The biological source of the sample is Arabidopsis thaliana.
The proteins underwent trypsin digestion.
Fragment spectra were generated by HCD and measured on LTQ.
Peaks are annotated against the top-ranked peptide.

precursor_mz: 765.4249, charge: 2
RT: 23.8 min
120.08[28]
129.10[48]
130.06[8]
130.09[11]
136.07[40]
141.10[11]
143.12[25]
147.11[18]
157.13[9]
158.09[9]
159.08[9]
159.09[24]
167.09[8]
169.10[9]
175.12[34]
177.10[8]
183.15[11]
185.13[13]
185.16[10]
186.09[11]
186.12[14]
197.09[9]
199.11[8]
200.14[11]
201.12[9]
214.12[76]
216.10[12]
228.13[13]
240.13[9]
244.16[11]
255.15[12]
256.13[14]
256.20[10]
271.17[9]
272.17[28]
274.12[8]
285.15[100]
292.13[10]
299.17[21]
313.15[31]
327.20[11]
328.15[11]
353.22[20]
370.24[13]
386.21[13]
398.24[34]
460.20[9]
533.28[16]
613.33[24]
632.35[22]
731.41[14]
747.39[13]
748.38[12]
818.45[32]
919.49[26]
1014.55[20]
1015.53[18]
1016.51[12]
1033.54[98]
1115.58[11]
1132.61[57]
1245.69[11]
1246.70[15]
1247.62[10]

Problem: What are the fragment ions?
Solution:
ion	m/z
y1 +R	175.12
y2 +P	272.17
y3 +N	386.21
y4 +F	533.28
y5 +V	632.35
y6 +V	731.41
y7 +S	818.45
y8 +T	919.49
y9 +N	1033.54
y10 +V	1132.61
y11 +L	1245.69
b2 +VN	214.12
b3 +A	285.15
b4 +L	398.24
y1-NH3	158.09
y2-NH3	255.15
y9-H2O	1015.53
y9-NH3	1016.51
y10-NH3	1115.58
b2-NH3	197.09
a2	186.12
a4	370.24
internal-AL-CO	157.13
internal-AL	185.13
internal-NA	186.09
internal-NT	216.10
internal-NAL	299.17
internal-LVN	327.20
Imm-F	120.08
y11 M+1	1246.70

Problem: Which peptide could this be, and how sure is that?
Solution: VNALVNTSVVFNPR
ID confidence: firm, 99%

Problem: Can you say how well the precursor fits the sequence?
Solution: Referenced to the computed m/z of 765.4254, the error is -0.6 ppm.

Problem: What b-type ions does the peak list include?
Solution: b2, b3 and b4.

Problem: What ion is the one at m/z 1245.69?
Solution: m/z 1245.69: y11, the last 11 residues (LVNTSVVFNPR), charge 1+.